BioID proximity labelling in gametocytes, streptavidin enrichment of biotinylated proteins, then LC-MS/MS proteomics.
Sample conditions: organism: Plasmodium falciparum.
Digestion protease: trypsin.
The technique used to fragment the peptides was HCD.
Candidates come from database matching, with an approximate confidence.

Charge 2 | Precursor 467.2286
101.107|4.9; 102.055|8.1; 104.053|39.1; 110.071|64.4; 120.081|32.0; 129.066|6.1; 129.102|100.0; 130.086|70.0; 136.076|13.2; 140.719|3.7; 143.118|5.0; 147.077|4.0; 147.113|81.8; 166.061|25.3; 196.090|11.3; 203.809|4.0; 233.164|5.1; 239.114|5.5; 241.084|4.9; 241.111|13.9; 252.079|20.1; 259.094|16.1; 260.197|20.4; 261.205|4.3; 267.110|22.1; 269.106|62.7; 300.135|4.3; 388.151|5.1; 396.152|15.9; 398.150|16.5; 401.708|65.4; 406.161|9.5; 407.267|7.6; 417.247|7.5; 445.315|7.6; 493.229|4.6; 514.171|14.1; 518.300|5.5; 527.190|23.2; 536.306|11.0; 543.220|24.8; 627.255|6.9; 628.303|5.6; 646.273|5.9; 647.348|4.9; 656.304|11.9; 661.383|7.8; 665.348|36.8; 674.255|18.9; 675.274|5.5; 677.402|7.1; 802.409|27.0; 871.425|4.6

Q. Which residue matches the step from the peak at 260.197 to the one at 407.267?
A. Gap of 147.070 observed, consistent with residue mass 147.068 for phenylalanine (F).

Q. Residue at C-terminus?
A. It is lysine (K).

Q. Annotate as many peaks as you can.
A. 147.113 [y1 +K], 260.197 [y2 +L], 407.267 [y3 +F], 536.306 [y4 +E], 665.348 [y5 +E], 802.409 [y6 +H], 401.708 [y6^2+], 269.106 [b2 +MH], 398.150 [b3 +E], 527.190 [b4 +E], 674.255 [b5 +F], 129.102 [y1-H2O], 130.086 [y1-NH3], 518.300 [y4-H2O], 647.348 [y5-H2O], 241.111 [a2], 239.114 [internal HE-CO], 241.084 [internal EE-H2O], 259.094 [internal EE], 267.110 [internal HE], 388.151 [internal EEF-H2O], 396.152 [internal HEE], 406.161 [internal EEF], 543.220 [internal HEEF], 101.107 [imm(K)], 102.055 [imm(E)], 104.053 [imm(M)], 110.071 [imm(H)], 120.081 [imm(F)]

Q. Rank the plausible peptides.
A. MHEEFLK
Match probability: 99%
Other contenders: n/a

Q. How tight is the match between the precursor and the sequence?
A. Error in ppm: +0.1 (calculated m/z 467.2286).

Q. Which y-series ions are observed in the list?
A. y1, y2, y3, y4, y5 and y6.

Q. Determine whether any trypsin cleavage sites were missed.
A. No, none.